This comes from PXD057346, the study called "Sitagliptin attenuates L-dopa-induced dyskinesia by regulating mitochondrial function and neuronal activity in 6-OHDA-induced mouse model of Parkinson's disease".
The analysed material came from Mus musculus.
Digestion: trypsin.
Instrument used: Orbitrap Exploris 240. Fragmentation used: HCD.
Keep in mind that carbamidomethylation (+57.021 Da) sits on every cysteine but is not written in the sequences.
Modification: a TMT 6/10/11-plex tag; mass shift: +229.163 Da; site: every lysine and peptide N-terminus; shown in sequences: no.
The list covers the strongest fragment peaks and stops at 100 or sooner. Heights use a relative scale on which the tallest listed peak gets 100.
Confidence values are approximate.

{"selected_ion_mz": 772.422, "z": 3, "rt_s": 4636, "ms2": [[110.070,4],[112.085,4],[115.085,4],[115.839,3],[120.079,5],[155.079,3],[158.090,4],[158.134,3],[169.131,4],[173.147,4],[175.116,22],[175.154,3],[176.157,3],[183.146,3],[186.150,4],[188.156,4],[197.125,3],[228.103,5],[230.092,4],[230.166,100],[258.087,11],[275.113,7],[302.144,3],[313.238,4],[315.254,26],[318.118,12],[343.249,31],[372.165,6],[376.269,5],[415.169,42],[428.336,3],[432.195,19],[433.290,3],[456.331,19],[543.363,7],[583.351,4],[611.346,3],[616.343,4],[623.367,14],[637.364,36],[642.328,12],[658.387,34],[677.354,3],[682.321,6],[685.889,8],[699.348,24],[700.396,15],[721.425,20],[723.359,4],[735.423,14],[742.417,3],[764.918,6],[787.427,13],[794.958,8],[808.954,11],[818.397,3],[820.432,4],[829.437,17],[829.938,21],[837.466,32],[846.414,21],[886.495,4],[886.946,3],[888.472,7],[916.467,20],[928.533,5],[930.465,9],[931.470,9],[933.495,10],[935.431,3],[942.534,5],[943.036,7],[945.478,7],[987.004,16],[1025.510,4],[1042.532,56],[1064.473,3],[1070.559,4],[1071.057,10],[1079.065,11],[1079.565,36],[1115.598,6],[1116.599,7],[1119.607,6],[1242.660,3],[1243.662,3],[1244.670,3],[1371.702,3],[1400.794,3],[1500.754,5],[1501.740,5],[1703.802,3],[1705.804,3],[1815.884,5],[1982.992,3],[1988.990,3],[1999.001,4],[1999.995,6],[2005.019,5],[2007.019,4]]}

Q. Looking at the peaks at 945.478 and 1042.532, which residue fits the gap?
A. The gap equals 97.054 and corresponds to proline (P), which has a residue mass of 97.053.

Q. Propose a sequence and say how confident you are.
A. ILSDEEKPVFGPLPCR
Estimated confidence: confident
Lower-ranked matches: n/a

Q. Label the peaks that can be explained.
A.
230.166 → whole tag
1042.532 → y9
415.169 → y3-NH3
637.364 → b7 2+
658.387 → b4
837.466 → b11 2+
343.249 → b1
315.254 → a1
699.348 → y6
175.116 → y1
829.938 → y12 2+ 13C
846.414 → y7
916.467 → b6
432.195 → y3
456.331 → b2
829.437 → y12 2+
987.004 → y15 2+
700.396 → y10 2+
735.423 → b9 2+
787.427 → b5
642.328 → y5
318.118 → y2-NH3
258.087 → int PC
808.954 → b10 2+
930.465 → y14 2+
685.889 → b8 2+
943.036 → b13 2+ 13C
888.472 → a6
945.478 → y8
543.363 → b3
764.918 → y11 2+
682.321 → y6-NH3
120.079 → immonium F
942.534 → b13 2+
158.090 → y1-NH3
169.131 → int PV-CO
230.092 → int PC-CO
112.085 → immonium R-NH3
820.432 → y12-H2O 2+
616.343 → int EEK
1025.510 → y9-NH3
611.346 → int PVFGPL
886.946 → y13 2+
428.336 → a2
197.125 → int PV
302.144 → int FGP
155.079 → int GP

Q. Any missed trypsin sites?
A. None present.

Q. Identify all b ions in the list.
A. b1, b2, b3, b4, b5, b6, b7, b8, b9, b10, b11 and b13.

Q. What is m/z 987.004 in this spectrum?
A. m/z 987.004: y15 2+, the last 15 residues (LSDEEKPVFGPLPCR), charge 2+.

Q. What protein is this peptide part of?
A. E3 ubiquitin-protein ligase UBR2 (Ubr2, Q6WKZ8), residues 1346 to 1361.